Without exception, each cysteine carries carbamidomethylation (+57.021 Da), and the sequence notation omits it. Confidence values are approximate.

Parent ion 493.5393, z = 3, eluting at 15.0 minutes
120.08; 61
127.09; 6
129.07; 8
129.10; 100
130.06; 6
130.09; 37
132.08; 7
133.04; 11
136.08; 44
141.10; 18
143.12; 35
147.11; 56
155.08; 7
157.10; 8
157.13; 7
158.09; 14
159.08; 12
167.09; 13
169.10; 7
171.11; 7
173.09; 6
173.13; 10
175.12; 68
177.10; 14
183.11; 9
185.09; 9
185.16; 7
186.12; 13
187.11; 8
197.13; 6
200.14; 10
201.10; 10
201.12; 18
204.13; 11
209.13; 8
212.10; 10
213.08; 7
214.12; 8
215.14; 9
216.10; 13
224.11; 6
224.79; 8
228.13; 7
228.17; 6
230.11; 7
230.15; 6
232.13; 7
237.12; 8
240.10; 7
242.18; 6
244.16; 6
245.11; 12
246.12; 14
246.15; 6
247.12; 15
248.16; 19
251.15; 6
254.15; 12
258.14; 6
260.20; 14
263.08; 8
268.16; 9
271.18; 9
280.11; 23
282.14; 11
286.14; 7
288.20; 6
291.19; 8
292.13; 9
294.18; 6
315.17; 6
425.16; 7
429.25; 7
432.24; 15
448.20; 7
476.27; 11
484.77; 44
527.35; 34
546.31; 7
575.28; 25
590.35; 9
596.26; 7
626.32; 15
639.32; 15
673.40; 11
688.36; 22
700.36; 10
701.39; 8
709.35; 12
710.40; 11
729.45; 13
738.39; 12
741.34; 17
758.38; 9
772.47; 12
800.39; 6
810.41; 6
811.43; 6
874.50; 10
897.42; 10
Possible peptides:
1) CFNCGVDGHWAR (confidence 0.99)
Modified residues: only the fixed ones
Formula: C62H87N21O18S2
Calculated monoisotopic mass: 1477.5979 Da
Precursor mass error: -1.3 ppm
Intensity explained: 17%
Bond coverage: 6 of 11
Annotated peaks: F immonium at 120.08, a1 at 133.04, y1-NH3 at 158.09, y1 at 175.12, y2 at 246.15, a2 at 280.11, y3 at 432.24, y5 at 626.32, y6 at 741.34, y8 at 897.42

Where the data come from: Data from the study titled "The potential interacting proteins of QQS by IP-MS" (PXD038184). Organism of origin: Arabidopsis thaliana. Proteins were subjected to digestion with trypsin. Spectra were recorded on LTQ using HCD fragmentation.